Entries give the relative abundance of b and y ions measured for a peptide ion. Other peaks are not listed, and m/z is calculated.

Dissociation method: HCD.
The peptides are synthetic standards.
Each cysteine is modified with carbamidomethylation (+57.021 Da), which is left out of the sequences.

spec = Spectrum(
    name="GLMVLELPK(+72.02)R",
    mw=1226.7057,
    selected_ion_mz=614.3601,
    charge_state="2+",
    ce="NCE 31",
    masses=np.array([171.113, 175.119, 302.153, 401.222, 472.288, 514.306, 585.372, 643.348, 714.414, 756.432, 827.499, 926.567, 1053.601, 1057.607]),
    heights=np.array([23, 15, 67, 17, 60, 5, 46, 3, 70, 10, 100, 37, 1, 9]),
    label=["b2", "y1", "b3", "b4", "y3", "b5", "y4", "b6", "y5", "b7", "y6", "y7", "b9", "y8"]
)

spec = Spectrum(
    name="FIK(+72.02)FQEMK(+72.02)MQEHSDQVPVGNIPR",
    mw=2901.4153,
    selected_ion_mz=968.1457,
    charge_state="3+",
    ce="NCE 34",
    masses=np.array([175.119, 261.160, 272.172, 385.256, 461.276, 499.299, 556.320, 608.344, 655.389, 659.847, 752.441, 851.510, 853.918, 953.976, 979.568, 1019.496, 1075.998, 1084.017, 1094.595, 1181.627, 1221.581, 1318.686, 1447.729, 1575.787, 1706.828, 1906.944]),
    heights=np.array([23, 11, 25, 6, 31, 5, 19, 3, 7, 4, 100, 12, 3, 6, 21, 4, 4, 4, 10, 26, 7, 22, 11, 7, 5, 3]),
    label=["y1", "b2", "y2", "y3", "b3", "y4", "y5", "b4", "y6", "y12 2+", "y7", "y8", "y15 2+", "y16 2+", "y9", "y17 2+", "b16 2+", "y18 2+", "y10", "y11", "y20 2+", "y12", "y13", "y14", "y15", "y16"]
)

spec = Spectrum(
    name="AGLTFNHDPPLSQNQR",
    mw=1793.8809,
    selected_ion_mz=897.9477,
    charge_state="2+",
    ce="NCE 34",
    masses=np.array([129.066, 175.119, 242.150, 343.198, 417.220, 470.254, 490.266, 596.297, 632.311, 653.318, 741.368, 777.376, 842.448, 856.395, 939.501, 1054.528, 1163.584, 1191.587, 1305.629, 1452.698]),
    heights=np.array([1, 10, 3, 3, 1, 2, 1, 1, 3, 1, 4, 1, 5, 18, 100, 8, 1, 4, 2, 2]),
    label=["b2", "y1", "b3", "b4", "y3", "y8 2+", "b5", "y10 2+", "y5", "y11 2+", "b7", "y13 2+", "y7", "b8", "y8", "y9", "b11", "y10", "y11", "y12"]
)